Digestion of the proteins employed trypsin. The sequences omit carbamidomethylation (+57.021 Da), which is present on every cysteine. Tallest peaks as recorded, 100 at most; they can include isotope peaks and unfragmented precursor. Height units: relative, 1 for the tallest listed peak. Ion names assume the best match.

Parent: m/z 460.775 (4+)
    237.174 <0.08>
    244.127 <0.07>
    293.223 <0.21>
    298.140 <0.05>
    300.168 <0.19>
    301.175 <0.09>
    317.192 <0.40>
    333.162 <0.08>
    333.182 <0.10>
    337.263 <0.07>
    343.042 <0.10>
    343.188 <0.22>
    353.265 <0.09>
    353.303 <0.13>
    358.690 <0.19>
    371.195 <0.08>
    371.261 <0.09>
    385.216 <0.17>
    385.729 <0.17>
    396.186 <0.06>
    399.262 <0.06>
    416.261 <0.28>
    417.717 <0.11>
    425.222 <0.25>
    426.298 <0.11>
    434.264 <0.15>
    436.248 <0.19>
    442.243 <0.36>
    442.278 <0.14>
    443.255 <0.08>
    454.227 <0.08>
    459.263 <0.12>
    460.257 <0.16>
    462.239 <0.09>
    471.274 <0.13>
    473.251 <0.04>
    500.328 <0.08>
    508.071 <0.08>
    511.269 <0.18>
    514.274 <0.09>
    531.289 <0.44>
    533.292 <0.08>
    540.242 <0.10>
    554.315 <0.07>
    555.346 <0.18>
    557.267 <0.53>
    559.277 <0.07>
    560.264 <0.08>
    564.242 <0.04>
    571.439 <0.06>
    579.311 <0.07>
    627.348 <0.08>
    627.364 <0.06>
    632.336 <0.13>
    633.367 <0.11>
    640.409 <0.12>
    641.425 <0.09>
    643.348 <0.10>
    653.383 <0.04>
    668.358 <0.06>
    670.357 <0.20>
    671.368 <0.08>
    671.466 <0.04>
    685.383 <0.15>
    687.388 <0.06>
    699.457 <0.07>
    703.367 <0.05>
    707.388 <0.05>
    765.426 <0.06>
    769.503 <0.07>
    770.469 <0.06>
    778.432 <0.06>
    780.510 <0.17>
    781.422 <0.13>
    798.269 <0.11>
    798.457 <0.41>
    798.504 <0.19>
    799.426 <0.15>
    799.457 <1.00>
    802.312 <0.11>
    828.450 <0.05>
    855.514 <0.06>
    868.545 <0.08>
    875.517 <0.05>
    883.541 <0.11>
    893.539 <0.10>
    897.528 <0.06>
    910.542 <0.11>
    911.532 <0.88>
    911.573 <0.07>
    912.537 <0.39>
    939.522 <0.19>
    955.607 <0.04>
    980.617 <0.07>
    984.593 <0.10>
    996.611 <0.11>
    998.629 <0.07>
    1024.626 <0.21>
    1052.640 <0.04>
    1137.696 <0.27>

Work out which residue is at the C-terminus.
Arginine [R].

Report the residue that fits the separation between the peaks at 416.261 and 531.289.
Gap 115.028: aspartate (D), residue mass 115.027.

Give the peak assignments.
317.192 (y3 +AAR), 416.261 (y4 +V), 531.289 (y5 +D), 632.336 (y6 +T), 703.367 (y7 +A), 798.457 (b7), 911.532 (b8 +I), 1024.626 (b9 +L), 1137.696 (b10 +I), 300.168 (y3-NH3), 343.188 (y7-H2O++), 799.426 (y8-NH3), 627.364 (y12-NH3++), 781.422 (b7-NH3), 883.541 (a8), 385.216 (int(RLD)), 399.262 (int(LIAT)), 442.243 (int(DGRL)), 912.537 (b8 iso1)

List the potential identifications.
LKDGRLDILIATDVAAR (prob. 99%)

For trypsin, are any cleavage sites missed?
2; cleavage was missed after K2 and R5.

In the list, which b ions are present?
b7, b8, b9 and b10.

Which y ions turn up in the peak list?
y3, y4, y5, y6 and y7.